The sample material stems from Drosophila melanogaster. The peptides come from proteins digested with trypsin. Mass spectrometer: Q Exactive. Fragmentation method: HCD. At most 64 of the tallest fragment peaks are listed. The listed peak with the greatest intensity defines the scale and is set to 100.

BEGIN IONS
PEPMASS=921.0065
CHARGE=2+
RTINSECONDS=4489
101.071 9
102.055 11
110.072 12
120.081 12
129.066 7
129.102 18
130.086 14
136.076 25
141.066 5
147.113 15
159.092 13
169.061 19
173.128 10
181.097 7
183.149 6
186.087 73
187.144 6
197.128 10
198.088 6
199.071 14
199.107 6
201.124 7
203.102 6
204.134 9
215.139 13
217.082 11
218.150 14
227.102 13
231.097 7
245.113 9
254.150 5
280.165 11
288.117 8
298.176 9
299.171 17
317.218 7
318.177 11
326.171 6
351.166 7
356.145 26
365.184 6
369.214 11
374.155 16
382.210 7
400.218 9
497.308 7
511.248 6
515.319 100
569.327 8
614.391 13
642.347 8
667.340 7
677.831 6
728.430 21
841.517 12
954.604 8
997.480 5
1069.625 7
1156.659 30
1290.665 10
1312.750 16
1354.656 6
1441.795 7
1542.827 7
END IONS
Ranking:
#1 GQLTEGVSDLINVPTVAK (near certain, 99%)
Modified residues: none
Elemental formula: C80H137N21O28
Calculated mass: 1839.9942 Da
Precursor neutral mass: 1839.998 Da
Order taken from the database: G1-Q2, G6-V7, P14-T15
Labelled peaks: immonium Q 101.071, immonium E 102.055, y1-18 129.102, y1-17 130.086, y1 147.113, b2-17 169.061, internal PT-18 181.097, b2 186.087, internal LT-28 187.144, internal VP 197.128, internal PT 199.107, y2-17 201.124, internal TE-28 203.102, internal LT 215.139, y2 218.150, internal TE 231.097, internal VPT-18 280.165, internal TEG 288.117, internal VPT 298.176, b3 299.171, y3 317.218, internal PTVA 369.214, b4-18 382.210, b4 400.218, y5-18 497.308, b5-18 511.248, y5 515.319, y6 614.391, b7-18 667.340, y7 728.430, y8 841.517, y9 954.604, y10 1069.625, y11 1156.659, y13 1312.750, y14 1441.795, y15 1542.827